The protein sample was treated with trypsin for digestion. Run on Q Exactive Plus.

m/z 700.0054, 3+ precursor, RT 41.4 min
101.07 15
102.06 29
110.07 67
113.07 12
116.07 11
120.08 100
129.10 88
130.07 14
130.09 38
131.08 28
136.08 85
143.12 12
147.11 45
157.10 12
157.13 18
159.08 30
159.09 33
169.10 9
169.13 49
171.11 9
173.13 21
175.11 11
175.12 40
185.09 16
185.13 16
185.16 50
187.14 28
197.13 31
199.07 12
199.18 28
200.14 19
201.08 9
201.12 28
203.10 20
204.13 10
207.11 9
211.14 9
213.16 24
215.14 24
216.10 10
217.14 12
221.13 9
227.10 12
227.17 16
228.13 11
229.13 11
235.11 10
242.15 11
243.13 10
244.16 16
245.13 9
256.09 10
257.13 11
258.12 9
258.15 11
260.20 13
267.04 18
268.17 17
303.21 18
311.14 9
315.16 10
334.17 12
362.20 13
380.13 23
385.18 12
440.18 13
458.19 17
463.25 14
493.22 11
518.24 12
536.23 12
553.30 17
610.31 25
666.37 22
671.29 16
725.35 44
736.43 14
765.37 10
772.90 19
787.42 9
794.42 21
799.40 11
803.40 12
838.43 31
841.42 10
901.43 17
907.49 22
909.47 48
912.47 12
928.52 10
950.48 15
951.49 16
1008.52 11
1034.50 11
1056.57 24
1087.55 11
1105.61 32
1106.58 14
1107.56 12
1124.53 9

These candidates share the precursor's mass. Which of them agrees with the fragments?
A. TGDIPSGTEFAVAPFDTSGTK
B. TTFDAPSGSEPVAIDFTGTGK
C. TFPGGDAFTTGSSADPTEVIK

(B)
A count of matched b and y ions gives 2 for A, 13 for B and 2 for C.

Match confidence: 0.99
Assigned peaks: 147.11 = y1, 204.13 = y2, 362.20 = y4, 463.25 = y5, 610.31 = y6, 725.35 = y7, 838.43 = y8, 909.47 = y9, 1008.52 = y10, 1105.61 = y11, 553.30 = y11^2+, 203.10 = b2, 536.23 = b5, 129.10 = y1-18, 130.09 = y1-17, 772.90 = y16-18^2+, 185.09 = b2-18, 175.11 = a2, 216.10 = GTG internal, 458.19 = PSGSE internal, 102.06 = immonium E, 120.08 = immonium F